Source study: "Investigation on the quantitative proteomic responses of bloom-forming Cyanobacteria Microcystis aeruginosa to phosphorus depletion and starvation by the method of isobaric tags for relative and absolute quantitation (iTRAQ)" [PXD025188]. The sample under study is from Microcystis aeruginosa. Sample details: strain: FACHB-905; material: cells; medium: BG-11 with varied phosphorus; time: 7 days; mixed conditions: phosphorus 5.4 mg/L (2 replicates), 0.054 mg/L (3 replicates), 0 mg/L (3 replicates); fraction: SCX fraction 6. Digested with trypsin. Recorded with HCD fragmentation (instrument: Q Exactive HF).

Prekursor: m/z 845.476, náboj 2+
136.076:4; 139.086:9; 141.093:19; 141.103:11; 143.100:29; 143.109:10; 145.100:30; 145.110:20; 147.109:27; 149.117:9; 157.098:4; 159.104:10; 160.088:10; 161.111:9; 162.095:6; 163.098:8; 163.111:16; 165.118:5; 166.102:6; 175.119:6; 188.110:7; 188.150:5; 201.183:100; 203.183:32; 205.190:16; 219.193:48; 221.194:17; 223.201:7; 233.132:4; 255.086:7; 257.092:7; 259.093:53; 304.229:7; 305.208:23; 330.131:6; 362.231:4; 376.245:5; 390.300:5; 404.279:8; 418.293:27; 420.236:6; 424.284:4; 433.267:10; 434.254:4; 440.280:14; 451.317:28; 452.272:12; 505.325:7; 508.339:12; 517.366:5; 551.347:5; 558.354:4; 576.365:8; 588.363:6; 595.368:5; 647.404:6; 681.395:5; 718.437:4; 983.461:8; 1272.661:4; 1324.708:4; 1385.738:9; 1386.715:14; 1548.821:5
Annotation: 451.317: y1 +K(+304.21) | 1272.661: y10 | 418.293: b1 +(+304.21)-L | 505.325: b2 +S | 576.365: b3 +A | 647.404: b4 +A | 718.437: b5 +A | 558.354: b3-H2O | 390.300: a1
ID: (+304.21)-LSAAAGFGMEK(+304.21) - likely